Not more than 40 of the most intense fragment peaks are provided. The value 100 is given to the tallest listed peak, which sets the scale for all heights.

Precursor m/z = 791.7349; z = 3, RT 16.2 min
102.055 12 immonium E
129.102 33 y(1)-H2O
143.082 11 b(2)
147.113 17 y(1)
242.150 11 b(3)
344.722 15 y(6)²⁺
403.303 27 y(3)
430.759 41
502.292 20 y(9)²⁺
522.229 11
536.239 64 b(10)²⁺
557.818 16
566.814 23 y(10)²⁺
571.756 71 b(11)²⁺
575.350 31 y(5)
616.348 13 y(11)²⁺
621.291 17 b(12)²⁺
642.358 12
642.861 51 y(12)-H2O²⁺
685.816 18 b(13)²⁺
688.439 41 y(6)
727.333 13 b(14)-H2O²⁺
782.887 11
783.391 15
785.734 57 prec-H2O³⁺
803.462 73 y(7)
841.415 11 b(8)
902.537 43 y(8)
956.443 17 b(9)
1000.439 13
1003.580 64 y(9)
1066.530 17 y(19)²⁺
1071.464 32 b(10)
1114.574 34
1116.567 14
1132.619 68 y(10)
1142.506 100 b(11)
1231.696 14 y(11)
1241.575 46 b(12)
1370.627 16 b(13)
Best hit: AAVEQRGEDDAVETVDLGDKKK
Confidence in the match: near certain, 99%
Mods: none
Elemental formula: C98H165N29O39
Calculated mass: 2372.1819 Da
Explained intensity: 86%
Taxon: Akkermansia muciniphila
Measured neutral mass: 2372.183 Da
Stretches of unproven order: E4-E8, G18-D19

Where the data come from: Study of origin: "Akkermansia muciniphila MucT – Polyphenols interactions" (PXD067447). The analysed material came from Akkermansia muciniphila ATCC BAA-835. Sample conditions: strain: MucT (ATCC BAA-835); material: cells; medium: basal medium; treatment: vehicle control; time: 21 h. Digestion of the proteins employed trypsin. Precursors were fragmented using HCD; instrument: Orbitrap Exploris 480.